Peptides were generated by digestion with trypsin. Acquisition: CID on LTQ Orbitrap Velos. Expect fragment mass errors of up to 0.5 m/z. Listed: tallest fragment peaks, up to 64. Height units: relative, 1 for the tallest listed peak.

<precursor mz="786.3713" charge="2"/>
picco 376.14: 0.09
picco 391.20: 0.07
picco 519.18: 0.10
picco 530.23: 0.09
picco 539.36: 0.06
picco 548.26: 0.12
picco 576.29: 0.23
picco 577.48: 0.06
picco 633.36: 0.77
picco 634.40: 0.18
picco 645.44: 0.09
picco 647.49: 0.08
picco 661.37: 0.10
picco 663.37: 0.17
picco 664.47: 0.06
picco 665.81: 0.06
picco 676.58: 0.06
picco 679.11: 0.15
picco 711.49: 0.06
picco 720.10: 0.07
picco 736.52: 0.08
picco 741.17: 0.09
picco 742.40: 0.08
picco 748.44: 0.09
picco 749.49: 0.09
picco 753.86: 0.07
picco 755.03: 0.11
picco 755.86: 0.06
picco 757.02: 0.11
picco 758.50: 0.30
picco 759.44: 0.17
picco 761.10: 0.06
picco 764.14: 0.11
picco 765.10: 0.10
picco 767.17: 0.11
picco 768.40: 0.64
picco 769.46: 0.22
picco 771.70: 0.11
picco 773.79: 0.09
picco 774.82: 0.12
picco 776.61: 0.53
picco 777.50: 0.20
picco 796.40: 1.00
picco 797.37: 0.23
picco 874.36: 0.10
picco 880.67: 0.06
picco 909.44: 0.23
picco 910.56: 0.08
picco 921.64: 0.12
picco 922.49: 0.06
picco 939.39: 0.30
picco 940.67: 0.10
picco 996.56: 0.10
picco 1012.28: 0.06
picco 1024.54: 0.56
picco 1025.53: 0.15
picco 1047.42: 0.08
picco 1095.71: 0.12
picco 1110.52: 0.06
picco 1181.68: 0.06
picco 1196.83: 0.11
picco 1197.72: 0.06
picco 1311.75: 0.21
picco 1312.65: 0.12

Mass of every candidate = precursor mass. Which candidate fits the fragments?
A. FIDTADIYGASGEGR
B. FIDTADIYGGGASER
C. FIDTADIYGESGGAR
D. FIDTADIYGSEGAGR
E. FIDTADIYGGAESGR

FIDTADIYGGGASER, option B.

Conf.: 99%
Assignments: b3 (376.14), y3 (391.20), y5 (519.18), b5-H2O (530.23), y11-H2O 2+ (539.36), b5 (548.26), y6 (576.29), y6 M+1 (577.48), y7 (633.36), y7 M+1 (634.40), b6-H2O (645.44), y13-H2O 2+ (647.49), b6 (663.37), b6 M+1 (664.47), b7-H2O (758.50), b7-H2O M+1 (759.44), b7 (776.61), y8 (796.40), y8 M+1 (797.37), y9 (909.44), y9 M+1 (910.56), b8-H2O (921.64), b8-H2O M+1 (922.49), b8 (939.39), b9 (996.56), y10 (1024.54), y10 M+1 (1025.53), y11 (1095.71), b11 (1110.52), b12 (1181.68), y12 (1196.83), y12 M+1 (1197.72), y13 (1311.75), y13 M+1 (1312.65)